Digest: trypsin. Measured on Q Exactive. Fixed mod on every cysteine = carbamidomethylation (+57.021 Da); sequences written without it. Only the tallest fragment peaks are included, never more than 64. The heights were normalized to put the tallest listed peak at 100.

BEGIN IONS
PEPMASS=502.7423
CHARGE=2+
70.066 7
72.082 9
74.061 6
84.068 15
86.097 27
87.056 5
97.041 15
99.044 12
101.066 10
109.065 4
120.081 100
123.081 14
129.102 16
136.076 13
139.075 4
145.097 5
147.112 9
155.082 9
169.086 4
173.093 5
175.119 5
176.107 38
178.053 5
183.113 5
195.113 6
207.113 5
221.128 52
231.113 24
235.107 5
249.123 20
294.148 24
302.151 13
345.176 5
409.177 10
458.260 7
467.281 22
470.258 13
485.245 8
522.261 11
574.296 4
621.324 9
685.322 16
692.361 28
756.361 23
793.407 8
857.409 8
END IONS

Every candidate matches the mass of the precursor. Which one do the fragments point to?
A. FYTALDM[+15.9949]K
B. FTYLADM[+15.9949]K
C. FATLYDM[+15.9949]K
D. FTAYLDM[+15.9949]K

The answer is FTAYLDM[+15.9949]K, option D.

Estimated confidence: 99%
Assignments: 147.112 [y1]; 294.148 [y2]; 409.177 [y3]; 522.261 [y4]; 685.322 [y5]; 756.361 [y6]; 857.409 [y7]; 249.123 [b2]; 129.102 [y1-18]; 345.176 [y3-64]; 458.260 [y4-64]; 621.324 [y5-64]; 692.361 [y6-64]; 793.407 [y7-64]; 231.113 [b2-18]; 302.151 [b3-18]; 221.128 [a2]; 145.097 [int. TA-28]; 155.082 [int. TA-18]; 173.093 [int. TA]; 207.113 [int. AY-28]; 235.107 [int. AY]; 74.061 [immonium T]; 86.097 [immonium L/I]; 120.081 [immonium F]; 136.076 [immonium Y]